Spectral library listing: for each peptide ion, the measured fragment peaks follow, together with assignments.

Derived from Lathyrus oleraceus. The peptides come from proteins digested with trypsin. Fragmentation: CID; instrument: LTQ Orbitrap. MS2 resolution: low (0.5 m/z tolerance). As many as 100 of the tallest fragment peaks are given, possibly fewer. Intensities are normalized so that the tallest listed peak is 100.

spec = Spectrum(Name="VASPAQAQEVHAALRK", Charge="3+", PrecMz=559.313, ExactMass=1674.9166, peak_list=[
    (171.0, 1),
    (210.1, 2),
    (238.1, 4),
    (240.2, 4, "b3-H2O"),
    (258.1, 3, "b3"),
    (282.2, 2),
    (348.4, 1),
    (397.9, 3, "y7(2+)"),
    (408.6, 2),
    (411.7, 1),
    (417.6, 1),
    (430.3, 3),
    (431.1, 3),
    (454.1, 1),
    (457.5, 1),
    (458.4, 2),
    (467.7, 3),
    (473.7, 39, "y13(3+)"),
    (487.4, 1),
    (491.0, 6),
    (496.8, 100),
    (497.5, 1),
    (502.8, 61, "y14(3+)"),
    (510.8, 5),
    (520.5, 1),
    (526.4, 2),
    (527.6, 2),
    (535.6, 1),
    (537.2, 2),
    (538.2, 1),
    (539.3, 5),
    (540.4, 2),
    (541.2, 4),
    (542.0, 2),
    (543.9, 1),
    (546.9, 5),
    (547.6, 13),
    (548.7, 1),
    (549.6, 14),
    (550.3, 3),
    (551.0, 2),
    (617.1, 3),
    (624.9, 3),
    (626.1, 18, "y11(2+)"),
    (646.0, 3),
    (661.6, 4, "y12(2+)"),
    (689.5, 1),
    (701.0, 3),
    (710.1, 59, "y13(2+)"),
    (722.8, 1),
    (724.8, 3),
    (725.6, 1),
    (737.1, 2),
    (744.6, 3),
    (753.6, 73, "y14(2+)"),
    (765.7, 1),
    (774.7, 3),
    (789.2, 9, "y15(2+)"),
    (815.5, 3),
    (816.4, 8),
    (817.5, 2),
    (851.5, 1)
])
Chance of being right: 0.99

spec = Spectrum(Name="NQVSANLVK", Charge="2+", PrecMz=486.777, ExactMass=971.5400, peak_list=[
    (147.1, 3, "y1"),
    (175.2, 1),
    (184.1, 1),
    (208.0, 1),
    (209.1, 5),
    (225.1, 3, "b2-H2O"),
    (226.1, 14, "b2-NH3"),
    (243.1, 32, "b2"),
    (244.1, 2),
    (246.2, 3, "y2"),
    (297.1, 2),
    (324.2, 2),
    (325.1, 3, "b3-NH3"),
    (342.2, 25, "b3"),
    (343.2, 1),
    (359.3, 2),
    (410.5, 1),
    (411.3, 2),
    (412.2, 1),
    (420.9, 3),
    (429.1, 5, "b4"),
    (430.0, 2),
    (448.7, 2),
    (454.0, 1),
    (455.2, 1),
    (459.6, 5),
    (460.6, 3),
    (461.3, 2),
    (464.8, 3),
    (465.7, 13),
    (467.2, 7),
    (468.4, 1),
    (469.5, 53),
    (470.4, 6),
    (471.8, 1),
    (473.4, 4, "y4"),
    (474.7, 4),
    (475.6, 2),
    (476.9, 4),
    (478.0, 22, "p-H2O(2+)"),
    (478.9, 1),
    (479.9, 2),
    (514.7, 3),
    (515.6, 2),
    (523.5, 2),
    (543.8, 2),
    (544.4, 6, "y5"),
    (545.4, 1, "y5+i"),
    (560.9, 1),
    (571.4, 1),
    (579.9, 1),
    (580.8, 1),
    (581.8, 3),
    (585.9, 2),
    (586.6, 2),
    (587.9, 4),
    (614.3, 2),
    (615.5, 2),
    (631.4, 53, "y6"),
    (632.4, 9, "y6+i"),
    (642.7, 1),
    (660.4, 2),
    (661.5, 1),
    (662.5, 1),
    (677.7, 1),
    (693.3, 2),
    (710.3, 2, "b7-NH3"),
    (727.4, 1),
    (730.4, 100, "y7"),
    (731.5, 18, "y7+i"),
    (740.4, 1),
    (775.4, 1),
    (792.3, 7),
    (793.4, 2),
    (809.3, 7),
    (810.3, 2),
    (826.4, 3, "b8"),
    (868.4, 2)
])
Chance of being right: 0.99

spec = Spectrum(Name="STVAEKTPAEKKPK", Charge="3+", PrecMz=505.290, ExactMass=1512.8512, peak_list=[
    (171.1, 2),
    (189.1, 7, "b2"),
    (225.2, 2),
    (226.1, 2, "y2-H2O"),
    (241.9, 2),
    (244.1, 3, "y2"),
    (270.2, 11, "b3-H2O"),
    (281.0, 2),
    (282.2, 2),
    (283.1, 3),
    (288.1, 2),
    (341.2, 2),
    (368.9, 2),
    (390.4, 9, "y7-H2O(2+)"),
    (391.6, 2),
    (399.2, 4),
    (403.8, 3),
    (408.2, 2),
    (409.2, 2),
    (409.9, 6),
    (428.1, 2),
    (430.3, 2),
    (431.8, 2),
    (435.1, 3),
    (436.7, 59),
    (437.4, 7),
    (440.8, 4),
    (442.8, 47, "y12(3+)"),
    (449.6, 2),
    (450.6, 3),
    (455.4, 2),
    (456.8, 2),
    (459.2, 2),
    (460.9, 2),
    (462.1, 4),
    (464.8, 2),
    (465.8, 2),
    (470.5, 7),
    (471.3, 2),
    (472.2, 2),
    (473.4, 5),
    (476.2, 3),
    (477.0, 2),
    (478.4, 2),
    (479.3, 2),
    (480.0, 2),
    (481.7, 10),
    (482.4, 4),
    (483.5, 7),
    (484.6, 11),
    (485.8, 3),
    (486.9, 7),
    (487.8, 31),
    (489.3, 19),
    (490.7, 4),
    (491.5, 2),
    (492.5, 3),
    (493.6, 100),
    (495.9, 5),
    (496.7, 3),
    (497.4, 2),
    (499.2, 2),
    (514.1, 2),
    (540.4, 2),
    (545.4, 2),
    (560.6, 5),
    (569.3, 14, "y10-H2O(2+)"),
    (570.0, 10),
    (575.4, 2),
    (576.9, 3),
    (578.5, 18, "y10(2+)"),
    (582.4, 2),
    (587.7, 3),
    (596.1, 3),
    (600.0, 2),
    (603.0, 2),
    (604.8, 52),
    (605.5, 31),
    (606.7, 2),
    (611.4, 3, "y5-H2O"),
    (614.1, 78, "y11(2+)"),
    (615.0, 6),
    (629.5, 2, "y5"),
    (630.4, 2),
    (635.8, 5, "b12(2+)"),
    (636.6, 4),
    (641.4, 2),
    (645.6, 2),
    (654.6, 59, "y12-H2O(2+)"),
    (655.5, 10),
    (663.4, 47, "y12(2+)"),
    (664.0, 39),
    (684.5, 7, "b13(2+)"),
    (693.4, 12),
    (694.1, 9),
    (717.4, 4, "b7"),
    (779.4, 2),
    (797.4, 4),
    (798.5, 2),
    (1082.5, 2)
])
Chance of being right: 0.99